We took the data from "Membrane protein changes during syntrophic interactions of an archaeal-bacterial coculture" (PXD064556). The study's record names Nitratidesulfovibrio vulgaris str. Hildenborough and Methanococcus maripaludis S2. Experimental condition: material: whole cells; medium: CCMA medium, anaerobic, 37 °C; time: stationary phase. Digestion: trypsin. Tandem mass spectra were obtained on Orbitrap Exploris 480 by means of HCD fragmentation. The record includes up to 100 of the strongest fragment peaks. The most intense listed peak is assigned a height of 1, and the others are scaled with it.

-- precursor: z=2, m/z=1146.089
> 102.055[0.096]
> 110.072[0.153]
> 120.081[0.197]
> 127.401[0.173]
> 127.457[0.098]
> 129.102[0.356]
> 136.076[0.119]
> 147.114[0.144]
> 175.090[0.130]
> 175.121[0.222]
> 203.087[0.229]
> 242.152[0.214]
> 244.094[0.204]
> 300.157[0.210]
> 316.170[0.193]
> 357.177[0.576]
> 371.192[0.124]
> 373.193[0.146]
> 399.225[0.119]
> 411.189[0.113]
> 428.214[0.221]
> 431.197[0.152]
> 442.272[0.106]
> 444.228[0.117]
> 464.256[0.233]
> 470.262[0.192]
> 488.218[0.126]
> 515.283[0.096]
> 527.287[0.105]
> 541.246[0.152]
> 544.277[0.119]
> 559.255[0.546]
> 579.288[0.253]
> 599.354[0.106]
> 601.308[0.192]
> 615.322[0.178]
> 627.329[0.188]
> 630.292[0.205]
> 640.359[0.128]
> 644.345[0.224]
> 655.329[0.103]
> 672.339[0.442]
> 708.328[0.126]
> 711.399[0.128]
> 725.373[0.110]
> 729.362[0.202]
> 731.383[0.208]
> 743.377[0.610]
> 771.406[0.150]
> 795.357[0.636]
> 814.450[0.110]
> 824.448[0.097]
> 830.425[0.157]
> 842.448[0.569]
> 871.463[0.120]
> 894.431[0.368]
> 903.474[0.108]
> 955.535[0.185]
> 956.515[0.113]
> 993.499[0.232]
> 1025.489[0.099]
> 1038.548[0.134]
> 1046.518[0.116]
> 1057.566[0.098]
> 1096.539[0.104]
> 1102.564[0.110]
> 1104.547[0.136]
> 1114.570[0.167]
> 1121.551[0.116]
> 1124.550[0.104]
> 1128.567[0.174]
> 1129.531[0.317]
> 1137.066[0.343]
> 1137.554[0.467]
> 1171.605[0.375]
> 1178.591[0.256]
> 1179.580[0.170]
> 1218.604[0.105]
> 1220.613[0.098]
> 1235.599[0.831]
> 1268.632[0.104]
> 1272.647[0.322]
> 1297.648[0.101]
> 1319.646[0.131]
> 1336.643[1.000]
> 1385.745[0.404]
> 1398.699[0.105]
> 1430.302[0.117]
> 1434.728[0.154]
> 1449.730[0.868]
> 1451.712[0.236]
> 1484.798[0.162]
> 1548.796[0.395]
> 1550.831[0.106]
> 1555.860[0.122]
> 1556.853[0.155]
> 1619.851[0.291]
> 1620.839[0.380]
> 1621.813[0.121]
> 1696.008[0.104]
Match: AMLQDIAVLTGGQVVSEDM[Oxidation]GIK
Confidence: 99%
Competing matches: nothing close
Mods: oxidation on M19
Explained intensity: 61%
Cleavages seen: 18 of 21
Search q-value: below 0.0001
Protein: Chaperonin GroEL (groEL, Q72AL6)
Residues: 287-308
Organism: Nitratidesulfovibrio vulgaris
Peak assignments: imm. E at 102.055; y1-H2O at 129.102; y1 at 147.114; a2 at 175.090; b2 at 203.087; internal LQ at 242.152; internal QD at 244.094; internal DIA at 300.157; b3 at 316.170; internal LQD at 357.177; internal MLQ at 373.193; internal DIAV at 399.225; internal QDIA at 428.214; b4 at 444.228; y4 at 464.256; internal LQDI at 470.262; internal MLQD at 488.218; y5-CH4SO at 515.283; b5-H2O at 541.246; b5 at 559.255; y5 at 579.288; a6 at 644.345; b6 at 672.339; y6 at 708.328; y14++ at 725.373; b7 at 743.377; y7 at 795.357; a8 at 814.450; b8-H2O at 824.448; y8-CH4SO at 830.425; b8 at 842.448; y8 at 894.431; b9 at 955.535; y9 at 993.499; y10 at 1121.551; prec-H2O++ at 1137.066; y12-CH4SO at 1171.605; y11 at 1178.591; y12 at 1235.599; y13-CH4SO at 1272.647; y13 at 1336.643; y14 at 1449.730; y15-CH4SO at 1484.798; y15 at 1548.796; y16 at 1619.851